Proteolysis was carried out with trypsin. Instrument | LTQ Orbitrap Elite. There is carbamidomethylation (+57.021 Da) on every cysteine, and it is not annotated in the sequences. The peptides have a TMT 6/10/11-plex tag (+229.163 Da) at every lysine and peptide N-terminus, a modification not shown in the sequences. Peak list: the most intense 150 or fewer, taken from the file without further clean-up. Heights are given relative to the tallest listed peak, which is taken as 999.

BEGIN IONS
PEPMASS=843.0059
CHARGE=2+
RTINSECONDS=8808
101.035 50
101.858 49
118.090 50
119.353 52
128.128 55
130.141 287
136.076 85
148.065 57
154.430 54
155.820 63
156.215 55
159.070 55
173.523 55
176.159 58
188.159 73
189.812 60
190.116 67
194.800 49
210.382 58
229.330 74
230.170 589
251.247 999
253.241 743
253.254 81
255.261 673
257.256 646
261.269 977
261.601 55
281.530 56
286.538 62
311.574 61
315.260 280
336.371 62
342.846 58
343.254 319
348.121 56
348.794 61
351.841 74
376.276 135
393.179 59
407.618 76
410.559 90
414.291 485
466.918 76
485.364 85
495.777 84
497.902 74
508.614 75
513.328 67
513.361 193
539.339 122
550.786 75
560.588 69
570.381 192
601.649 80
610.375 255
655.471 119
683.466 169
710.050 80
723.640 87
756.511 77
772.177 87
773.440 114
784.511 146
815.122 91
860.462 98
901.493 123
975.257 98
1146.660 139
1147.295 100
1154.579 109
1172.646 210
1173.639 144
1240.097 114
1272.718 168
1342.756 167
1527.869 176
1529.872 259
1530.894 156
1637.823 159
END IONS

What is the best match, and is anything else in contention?
1. LAVGLTQYAYK	99%

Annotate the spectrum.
{"376.28": "y1+", "539.34": "y2+", "610.38": "y3+", "773.44": "y4+", "901.49": "y5+", "1172.65": "y8+", "1342.76": "y10+", "343.25": "b1+", "414.29": "b2+", "513.36": "b3+", "570.38": "b4+", "683.47": "b5+", "784.51": "b6+", "315.26": "a1+", "485.36": "a3+", "655.47": "a5+", "393.18": "int TQY", "136.08": "imm. Y", "230.17": "intact tag", "128.13": "reporter ion", "130.14": "reporter ion", "1173.64": "y8+ isotope"}